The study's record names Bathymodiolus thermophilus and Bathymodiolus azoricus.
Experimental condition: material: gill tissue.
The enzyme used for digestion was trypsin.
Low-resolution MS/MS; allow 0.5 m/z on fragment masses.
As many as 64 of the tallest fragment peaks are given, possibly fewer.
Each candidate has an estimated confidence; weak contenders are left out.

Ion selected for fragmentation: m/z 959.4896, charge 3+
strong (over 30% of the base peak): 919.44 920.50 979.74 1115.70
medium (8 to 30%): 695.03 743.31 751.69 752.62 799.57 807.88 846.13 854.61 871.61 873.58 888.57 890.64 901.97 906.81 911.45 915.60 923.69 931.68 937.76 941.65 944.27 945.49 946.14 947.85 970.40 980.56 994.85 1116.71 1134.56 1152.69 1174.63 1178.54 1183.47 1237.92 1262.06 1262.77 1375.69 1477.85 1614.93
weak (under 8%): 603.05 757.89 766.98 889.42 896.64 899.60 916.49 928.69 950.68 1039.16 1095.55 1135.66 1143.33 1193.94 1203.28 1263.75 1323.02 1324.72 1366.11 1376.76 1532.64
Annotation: 919.44: y9, 1134.56: y11, 1262.77: y12, 1375.69: y13, 994.85: y18++, 1115.70: y20++, 695.03: b11++, 751.69: b12++, 1614.93: b13, 807.88: b13++, 915.60: b15++, 979.74: b16++, 920.50: y9 13C, 1135.66: y11 13C, 1263.75: y12 13C, 1376.76: y13 13C
Top hit: EYQLIEIKDQQIIQSQPSETTGAEK (confidence 0.90)
PTMs: none | Chemical formula: C124H202N32O46 | Explained intensity: 46% | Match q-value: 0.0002 | Precursor neutral mass: 2875.447 Da | Order not shown by the fragments: E1-I5, E6-I7, K8-Q11, P17-K25